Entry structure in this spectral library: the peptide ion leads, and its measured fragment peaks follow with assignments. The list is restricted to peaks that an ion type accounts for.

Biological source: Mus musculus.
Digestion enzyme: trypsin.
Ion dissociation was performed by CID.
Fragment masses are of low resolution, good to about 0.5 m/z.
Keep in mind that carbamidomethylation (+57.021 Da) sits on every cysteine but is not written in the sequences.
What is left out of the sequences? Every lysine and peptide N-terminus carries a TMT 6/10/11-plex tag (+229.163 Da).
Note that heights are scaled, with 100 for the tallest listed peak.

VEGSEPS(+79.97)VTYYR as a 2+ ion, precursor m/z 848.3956
458.2  22 "b2"
602.2  26 "y4 or b4"
701.2  16 "y5"
703.3  9 "a5"
731.2  75 "b5"
732.2  11 "b5 isotope"
839.3  100 "prec-H2O++"
867.3  81 "y7-H3PO4"
965.2  14 "y7"
1140.4  31 "y10-H3PO4"
1269.4  33 "y11-H3PO4"
1423.6  11 "b11-H3PO4"
Certainty: fairly confident
Alternative assignments: VEGSEPSVT(+79.97)YYR (doubtful)

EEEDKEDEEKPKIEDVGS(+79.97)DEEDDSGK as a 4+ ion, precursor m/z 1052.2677
520.2  16 "y3"
635.2  12 "y4"
667.4  20 "b7++"
732.2  20 "b4"
920.8  100 "b15+++"
953.8  15 "b16+++"
975.1  11 "b10++"
1008.3  13 "y7"
1032.3  7 "y15-H3PO4++"
1080.7  9 "y16-H3PO4++ or y15++"
1120.4  14 "y16-H2O++ or b21-H3PO4+++"
1126.4  33 "y22-H3PO4+++"
1158.8  27 "y22+++ or b22-H3PO4+++"
1229.6  8 "b23+++"
1333.5  12 "b7"
1348.5  17 "y11-H3PO4"
1349.5  10 "y11-H3PO4 isotope"
1380.8  10 "b15++"
Certainty: confident

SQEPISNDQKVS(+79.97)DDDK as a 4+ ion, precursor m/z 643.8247
445.4  36 "b2"
491.5  32 "y2"
551.1  27 "b8++"
568.1  23 "y10+++"
574.2  100 "b3"
597.2  87 "y11+++"
606.5  43 "y3"
635.0  54 "y12+++"
688.2  27 "y8-H3PO4++"
745.5  23 "y9-H3PO4++"
793.7  60 "b10++"
802.7  30 "y10-H3PO4++"
843.1  34 "b11++"
851.6  29 "y10++"
895.1  73 "y11++"
Certainty: confident